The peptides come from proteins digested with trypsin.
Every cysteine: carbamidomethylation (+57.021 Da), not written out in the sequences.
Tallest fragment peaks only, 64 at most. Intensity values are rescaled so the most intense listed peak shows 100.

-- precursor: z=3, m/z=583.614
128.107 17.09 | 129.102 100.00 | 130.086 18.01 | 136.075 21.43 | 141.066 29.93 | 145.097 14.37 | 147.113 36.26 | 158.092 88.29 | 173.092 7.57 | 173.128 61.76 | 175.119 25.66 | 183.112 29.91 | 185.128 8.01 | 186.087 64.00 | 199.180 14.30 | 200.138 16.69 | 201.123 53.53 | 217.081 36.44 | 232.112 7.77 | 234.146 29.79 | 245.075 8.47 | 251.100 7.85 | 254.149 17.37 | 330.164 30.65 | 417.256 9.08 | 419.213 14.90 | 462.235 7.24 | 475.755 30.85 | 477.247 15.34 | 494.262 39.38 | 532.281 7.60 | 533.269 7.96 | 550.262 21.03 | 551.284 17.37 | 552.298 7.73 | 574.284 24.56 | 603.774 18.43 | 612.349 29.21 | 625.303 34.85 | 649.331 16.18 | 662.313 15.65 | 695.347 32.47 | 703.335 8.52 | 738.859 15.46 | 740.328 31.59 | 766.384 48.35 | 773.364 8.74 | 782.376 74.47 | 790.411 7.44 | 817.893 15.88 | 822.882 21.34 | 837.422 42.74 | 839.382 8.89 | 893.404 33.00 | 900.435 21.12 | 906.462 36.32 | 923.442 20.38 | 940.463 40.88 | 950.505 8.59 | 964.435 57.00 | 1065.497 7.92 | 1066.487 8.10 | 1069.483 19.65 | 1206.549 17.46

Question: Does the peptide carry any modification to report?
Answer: The answer is no.

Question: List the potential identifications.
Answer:
1. NASAAKHETVDMPYSK (near certain, 99%)

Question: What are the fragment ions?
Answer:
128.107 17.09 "?" | 129.102 100.00 "y1-H2O" | 130.086 18.01 "y1-NH3" | 136.075 21.43 "Y immonium" | 141.066 29.93 "?" | 145.097 14.37 "?" | 147.113 36.26 "y1" | 158.092 88.29 "a2" | 173.092 7.57 "?" | 173.128 61.76 "?" | 175.119 25.66 "?" | 183.112 29.91 "?" | 185.128 8.01 "?" | 186.087 64.00 "b2" | 199.180 14.30 "?" | 200.138 16.69 "?" | 201.123 53.53 "?" | 217.081 36.44 "?" | 232.112 7.77 "?" | 234.146 29.79 "y2" | 245.075 8.47 "?" | 251.100 7.85 "?" | 254.149 17.37 "?" | 330.164 30.65 "internal-ETV" | 417.256 9.08 "?" | 419.213 14.90 "?" | 462.235 7.24 "?" | 475.755 30.85 "?" | 477.247 15.34 "?" | 494.262 39.38 "y4" | 532.281 7.60 "?" | 533.269 7.96 "?" | 550.262 21.03 "?" | 551.284 17.37 "?" | 552.298 7.73 "?" | 574.284 24.56 "?" | 603.774 18.43 "y10^2" | 612.349 29.21 "?" | 625.303 34.85 "y5" | 649.331 16.18 "?" | 662.313 15.65 "?" | 695.347 32.47 "?" | 703.335 8.52 "y12^2" | 738.859 15.46 "y13^2" | 740.328 31.59 "y6" | 766.384 48.35 "?" | 773.364 8.74 "y14-H2O^2" | 782.376 74.47 "y14^2" | 790.411 7.44 "?" | 817.893 15.88 "y15^2" | 822.882 21.34 "?" | 837.422 42.74 "?" | 839.382 8.89 "y7" | 893.404 33.00 "b9-NH3" | 900.435 21.12 "?" | 906.462 36.32 "?" | 923.442 20.38 "?" | 940.463 40.88 "?" | 950.505 8.59 "?" | 964.435 57.00 "?" | 1065.497 7.92 "?" | 1066.487 8.10 "?" | 1069.483 19.65 "y9" | 1206.549 17.46 "y10"

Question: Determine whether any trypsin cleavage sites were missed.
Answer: 1, C-terminal to K6.